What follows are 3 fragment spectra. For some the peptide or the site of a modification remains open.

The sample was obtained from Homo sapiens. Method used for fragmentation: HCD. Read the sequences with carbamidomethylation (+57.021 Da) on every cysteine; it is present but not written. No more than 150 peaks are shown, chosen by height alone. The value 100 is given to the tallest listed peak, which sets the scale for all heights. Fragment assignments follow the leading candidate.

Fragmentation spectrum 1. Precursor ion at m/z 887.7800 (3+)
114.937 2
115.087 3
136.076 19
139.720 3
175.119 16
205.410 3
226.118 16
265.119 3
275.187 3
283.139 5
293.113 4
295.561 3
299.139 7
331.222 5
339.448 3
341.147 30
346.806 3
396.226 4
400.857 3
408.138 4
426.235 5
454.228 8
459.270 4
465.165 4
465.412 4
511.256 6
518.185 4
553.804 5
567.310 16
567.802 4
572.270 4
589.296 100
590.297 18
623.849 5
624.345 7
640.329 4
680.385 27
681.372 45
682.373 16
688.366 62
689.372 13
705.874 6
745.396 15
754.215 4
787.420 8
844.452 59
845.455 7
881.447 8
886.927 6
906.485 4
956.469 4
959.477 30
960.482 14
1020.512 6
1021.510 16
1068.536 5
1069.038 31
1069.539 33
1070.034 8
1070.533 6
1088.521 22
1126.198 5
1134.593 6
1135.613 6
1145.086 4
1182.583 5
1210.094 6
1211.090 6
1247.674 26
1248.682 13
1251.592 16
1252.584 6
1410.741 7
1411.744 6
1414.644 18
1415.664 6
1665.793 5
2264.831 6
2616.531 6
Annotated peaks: 136.076 imm(Y), 175.119 y1, 226.118 internal PQ, 265.119 internal YE-CO, 283.139 internal GPQ, 293.113 internal YE, 341.147 internal PQD, 396.226 internal LGPQ, 408.138 internal YED, 454.228 internal PQDI, 465.165 internal YEDG, 511.256 b9++, 567.802 b10++, 572.270 y5-NH3, 589.296 y5, 590.297 y5 isotope, 624.345 b11++, 681.372 b6, 682.373 b6 isotope, 688.366 y6, 689.372 y6 isotope, 705.874 b12++, 787.420 y7, 844.452 y8, 845.455 y8 isotope, 906.485 b8, 959.477 y9, 960.482 y9 isotope, 1021.510 b9, 1088.521 y10, 1134.593 b10, 1247.674 b11, 1248.682 b11 isotope, 1251.592 y11, 1410.741 b12, 1411.744 b12 isotope, 1414.644 y12
Best match: RQ(+0.98)LGPQPQDIIYYEDGVVPTTDR 0.45 / RQLGPQ(+0.98)PQDIIYYEDGVVPTTDR 0.35 / RQLGPQPQ(+0.98)DIIYYEDGVVPTTDR 0.20

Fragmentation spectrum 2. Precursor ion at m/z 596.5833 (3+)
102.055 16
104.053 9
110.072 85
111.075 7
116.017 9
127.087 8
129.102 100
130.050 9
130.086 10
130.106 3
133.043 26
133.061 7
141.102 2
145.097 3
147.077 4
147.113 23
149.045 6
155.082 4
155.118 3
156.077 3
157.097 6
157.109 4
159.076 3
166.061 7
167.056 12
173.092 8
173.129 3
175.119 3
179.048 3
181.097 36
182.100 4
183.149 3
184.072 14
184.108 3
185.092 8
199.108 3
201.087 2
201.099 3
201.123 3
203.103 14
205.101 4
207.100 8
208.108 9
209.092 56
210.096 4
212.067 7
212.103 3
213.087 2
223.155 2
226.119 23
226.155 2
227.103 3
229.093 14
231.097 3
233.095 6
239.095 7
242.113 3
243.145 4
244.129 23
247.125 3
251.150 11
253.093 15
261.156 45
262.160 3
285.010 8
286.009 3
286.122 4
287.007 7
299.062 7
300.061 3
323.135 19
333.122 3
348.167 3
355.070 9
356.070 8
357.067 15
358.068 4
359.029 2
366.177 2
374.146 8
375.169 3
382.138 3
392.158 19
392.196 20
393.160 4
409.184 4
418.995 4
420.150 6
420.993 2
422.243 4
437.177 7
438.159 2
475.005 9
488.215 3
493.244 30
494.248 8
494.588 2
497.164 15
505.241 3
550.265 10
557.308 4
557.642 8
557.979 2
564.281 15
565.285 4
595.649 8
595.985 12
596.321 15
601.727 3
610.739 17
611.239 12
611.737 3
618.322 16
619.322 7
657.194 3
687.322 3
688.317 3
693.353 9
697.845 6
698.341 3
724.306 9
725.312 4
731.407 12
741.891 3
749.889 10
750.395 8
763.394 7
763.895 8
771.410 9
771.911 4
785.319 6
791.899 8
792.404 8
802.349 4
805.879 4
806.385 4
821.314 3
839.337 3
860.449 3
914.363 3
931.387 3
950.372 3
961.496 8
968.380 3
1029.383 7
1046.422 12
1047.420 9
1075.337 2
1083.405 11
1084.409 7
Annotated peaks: 102.055 a1, 104.053 imm(M), 110.072 imm(H), 111.075 imm(H) isotope, 129.102 y1-H2O, 130.086 y1-NH3, 130.106 y1-H2O isotope, 133.043 imm(C(cam)), 147.113 y1, 199.108 a2, 209.092 b2-H2O, 210.096 b2-H2O isotope, 227.103 b2, 243.145 y2-H2O, 244.129 y2-NH3, 247.125 y4++, 261.156 y2, 262.160 y2 isotope, 323.135 b3-H2O, 333.122 internal CAT, 366.177 internal IHD, 375.169 y3-NH3, 382.138 internal HDE, 392.196 y3, 437.177 b4-H2O, 438.159 b4-NH3, 493.244 y4, 494.248 y4 isotope, 497.164 internal HDED, 550.265 b5-H2O, 564.281 y5, 565.285 y5 isotope, 601.727 y10-H2O++, 610.739 y10++, 611.239 y10++ isotope, 611.737 y10++ 2nd isotope, 687.322 b6-H2O, 724.306 y6, 725.312 y6 isotope, 802.349 b7-H2O, 821.314 b14++, 839.337 y7, 931.387 b8-H2O, 950.372 y8-H2O, 968.380 y8, 1046.422 b9-H2O, 1047.420 b9-H2O isotope, 1083.405 y9, 1084.409 y9 isotope
Best match: EPNNIHDEDCATMNK 0.99

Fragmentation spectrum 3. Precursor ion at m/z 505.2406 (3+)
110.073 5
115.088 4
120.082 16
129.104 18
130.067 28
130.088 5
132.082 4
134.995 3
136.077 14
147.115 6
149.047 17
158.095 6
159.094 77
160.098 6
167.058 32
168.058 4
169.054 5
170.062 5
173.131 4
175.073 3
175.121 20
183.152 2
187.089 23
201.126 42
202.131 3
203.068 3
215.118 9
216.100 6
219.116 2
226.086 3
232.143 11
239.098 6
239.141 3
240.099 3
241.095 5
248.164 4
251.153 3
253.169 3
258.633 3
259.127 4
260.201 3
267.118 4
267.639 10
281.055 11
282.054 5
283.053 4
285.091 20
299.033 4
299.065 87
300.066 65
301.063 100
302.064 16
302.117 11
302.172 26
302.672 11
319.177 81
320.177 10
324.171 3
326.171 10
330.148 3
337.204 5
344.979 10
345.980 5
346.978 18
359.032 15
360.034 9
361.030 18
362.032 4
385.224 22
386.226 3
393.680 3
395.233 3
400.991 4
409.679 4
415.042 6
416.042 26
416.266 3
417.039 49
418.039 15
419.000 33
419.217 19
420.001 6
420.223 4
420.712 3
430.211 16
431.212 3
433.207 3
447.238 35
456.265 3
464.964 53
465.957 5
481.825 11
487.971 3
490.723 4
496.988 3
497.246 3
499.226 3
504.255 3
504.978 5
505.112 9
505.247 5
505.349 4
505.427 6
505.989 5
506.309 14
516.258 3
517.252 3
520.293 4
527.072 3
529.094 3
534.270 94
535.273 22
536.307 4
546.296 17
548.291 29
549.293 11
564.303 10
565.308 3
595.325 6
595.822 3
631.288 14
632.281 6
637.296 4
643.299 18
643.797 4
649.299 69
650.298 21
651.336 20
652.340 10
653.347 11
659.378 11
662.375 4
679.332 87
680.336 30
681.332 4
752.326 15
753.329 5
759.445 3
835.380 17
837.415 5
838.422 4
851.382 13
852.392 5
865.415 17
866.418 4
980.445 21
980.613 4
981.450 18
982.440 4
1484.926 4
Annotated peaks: 136.077 imm(Y), 158.095 y1-NH3, 159.094 imm(W), 160.098 imm(W) isotope, 175.121 y1, 215.118 y2-NH3, 232.143 y2, 239.141 b2-H2O, 258.633 y5-H2O++, 259.127 y5-NH3++, 267.639 y5++, 319.177 y3, 320.177 y3 isotope, 409.679 y7-NH3++, 430.211 y4-NH3, 431.212 y4-NH3 isotope, 447.238 y4, 505.247 precursor+++, 516.258 y5-H2O, 534.270 y5, 535.273 y5 isotope, 631.288 y6-H2O, 649.299 y6, 650.298 y6 isotope, 835.380 y7
Best match: (+42.01)-TIKYMWDSQSGR 0.99